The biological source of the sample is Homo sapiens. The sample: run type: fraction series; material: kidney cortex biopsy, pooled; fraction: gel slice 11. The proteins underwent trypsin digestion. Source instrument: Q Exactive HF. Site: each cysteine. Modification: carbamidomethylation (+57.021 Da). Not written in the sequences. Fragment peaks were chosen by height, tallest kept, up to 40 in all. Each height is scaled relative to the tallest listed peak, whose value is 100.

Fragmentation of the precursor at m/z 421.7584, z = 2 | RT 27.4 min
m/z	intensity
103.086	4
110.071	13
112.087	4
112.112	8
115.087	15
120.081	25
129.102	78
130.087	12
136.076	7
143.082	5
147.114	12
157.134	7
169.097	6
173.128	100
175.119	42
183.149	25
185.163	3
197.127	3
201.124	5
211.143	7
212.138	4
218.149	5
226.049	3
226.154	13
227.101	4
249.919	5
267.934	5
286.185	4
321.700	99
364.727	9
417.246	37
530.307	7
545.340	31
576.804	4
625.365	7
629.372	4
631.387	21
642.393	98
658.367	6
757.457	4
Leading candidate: SLPKIER
ID confidence: 0.85
Alternative assignments: other 0.15
PTMs: none | Calculated mass: 841.5022 Da | Precursor mass error: +0.1 ppm | Explained intensity: 62% | Source protein: Serine/threonine-protein kinase A-Raf (ARAF, P10398) | Location: 573-579 | Taxon: Homo sapiens | Order taken from the database: S1-L2, I5-E6
Assignments: 112.087 = imm. R-NH3, 173.128 = a2, 175.119 = y1, 183.149 = internal LP-CO, 201.124 = b2, 211.143 = internal LP, 226.154 = internal PK, 321.700 = y5²⁺, 417.246 = y3, 545.340 = y4, 625.365 = y5-NH3, 642.393 = y5